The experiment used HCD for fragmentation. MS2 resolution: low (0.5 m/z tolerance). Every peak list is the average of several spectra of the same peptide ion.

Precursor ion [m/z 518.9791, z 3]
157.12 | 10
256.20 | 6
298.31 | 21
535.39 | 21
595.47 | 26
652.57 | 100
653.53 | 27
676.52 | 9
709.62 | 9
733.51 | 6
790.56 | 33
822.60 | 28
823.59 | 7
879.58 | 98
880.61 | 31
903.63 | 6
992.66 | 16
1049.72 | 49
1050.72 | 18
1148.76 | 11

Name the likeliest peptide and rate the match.
HLGVVGLGGLGHLAVR [99%]

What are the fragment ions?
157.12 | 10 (y1-H2O)
256.20 | 6 (y2-H2O)
298.31 | 21 (y5(2+))
535.39 | 21 (a6)
595.47 | 26 (y5)
652.57 | 100 (y6)
653.53 | 27 (y6 M+1)
676.52 | 9 (b7)
709.62 | 9 (y15(2+))
733.51 | 6 (b8)
790.56 | 33 (b9)
822.60 | 28 (y8)
823.59 | 7 (y8 M+1)
879.58 | 98 (y9)
880.61 | 31 (y9 M+1)
903.63 | 6 (b10)
992.66 | 16 (y10)
1049.72 | 49 (y11)
1050.72 | 18 (y11 M+1)
1148.76 | 11 (y12)